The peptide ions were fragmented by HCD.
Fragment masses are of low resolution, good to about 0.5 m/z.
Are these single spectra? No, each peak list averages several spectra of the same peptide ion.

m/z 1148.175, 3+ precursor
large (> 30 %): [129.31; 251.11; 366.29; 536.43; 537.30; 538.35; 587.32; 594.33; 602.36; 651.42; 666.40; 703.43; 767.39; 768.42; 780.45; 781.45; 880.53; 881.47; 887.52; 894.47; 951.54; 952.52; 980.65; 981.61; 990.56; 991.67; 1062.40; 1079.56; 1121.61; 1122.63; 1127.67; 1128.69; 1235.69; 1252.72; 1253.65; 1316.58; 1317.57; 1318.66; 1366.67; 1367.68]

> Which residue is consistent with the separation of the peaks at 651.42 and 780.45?
Delta = 129.03; match: glutamate (E) (residue mass 129.04).

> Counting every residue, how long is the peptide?
29 residues in total.

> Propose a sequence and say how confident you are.
LHDVADEPIC[Carbamidomethyl]TDPFSFDFEQQALTEDQM[Oxidation]K [very strong]

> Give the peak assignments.
780.45,b7+
767.39,y6+
951.54,y8+
952.52,y8+ iso1
781.45,b7+ iso1
880.53,y7+
990.56,b9+ or y16++
1367.68,b12+ iso1
366.29,b3+
1366.67,b12+
537.30,y4+
536.43,b5+
980.65,b17++
666.40,y5+
1079.56,y9+
768.42,y6+ iso1
651.42,b6+
881.47,y7+ iso1

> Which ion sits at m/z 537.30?
The signal at m/z 537.30 corresponds to y4+, namely the last 4 residues (DQMK), charge 1+.

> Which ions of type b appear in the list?
b3, b5, b6, b7, b12 and b17.

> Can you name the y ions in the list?
y4, y5, y6, y7, y8 and y9.